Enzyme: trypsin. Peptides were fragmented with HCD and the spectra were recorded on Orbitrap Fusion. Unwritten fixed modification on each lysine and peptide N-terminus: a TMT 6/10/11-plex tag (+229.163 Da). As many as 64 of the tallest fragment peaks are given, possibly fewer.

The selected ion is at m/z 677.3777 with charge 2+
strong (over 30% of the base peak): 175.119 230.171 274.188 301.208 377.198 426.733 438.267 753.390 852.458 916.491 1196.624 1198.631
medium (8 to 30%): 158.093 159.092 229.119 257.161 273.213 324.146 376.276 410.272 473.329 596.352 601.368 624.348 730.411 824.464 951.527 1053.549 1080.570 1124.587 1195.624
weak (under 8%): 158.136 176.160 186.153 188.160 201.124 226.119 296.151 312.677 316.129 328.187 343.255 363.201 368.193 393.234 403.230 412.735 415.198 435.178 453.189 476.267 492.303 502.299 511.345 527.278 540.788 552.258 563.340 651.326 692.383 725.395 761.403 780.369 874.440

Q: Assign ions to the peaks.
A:
175.119 → y1 +R
274.188 → y2 +V
403.230 → y3 +E
502.299 → y4 +V
601.368 → y5 +V
730.411 → y6 +E
916.491 → y7 +W
1053.549 → y8 +H
527.278 → y8²⁺
301.208 → b1 +A
438.267 → b2 +H
624.348 → b3 +W
753.390 → b4 +E
377.198 → b4²⁺
852.458 → b5 +V
426.733 → b5²⁺
951.527 → b6 +V
476.267 → b6²⁺
1080.570 → b7 +E
540.788 → b7²⁺
158.093 → y1-NH3
257.161 → y2-NH3
368.193 → b4-H2O²⁺
273.213 → a1
410.272 → a2
596.352 → a3
725.395 → a4
824.464 → a5
201.124 → int. EV-CO
229.119 → int. EV
296.151 → int. HW-CO
316.129 → int. WE
324.146 → int. HW
328.187 → int. EVV
415.198 → int. WEV
435.178 → int. HWE-H2O
453.189 → int. HWE
552.258 → int. HWEV
159.092 → W immonium
230.171 → intact tag

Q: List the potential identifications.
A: AHWEVVEVR (0.99)

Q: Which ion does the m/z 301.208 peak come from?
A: m/z 301.208 is labelled b1, which refers to the first residue (A), charge 1+.

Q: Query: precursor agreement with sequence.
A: The mass error is +0.3 ppm, as the calculated m/z is 677.3775.

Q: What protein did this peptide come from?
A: Galactose mutarotase (CG10467-RA, C5WLR2), residues 130 to 138; number of other genes with the same peptide: 1.

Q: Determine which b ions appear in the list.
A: b1, b2, b3, b4, b5, b6 and b7.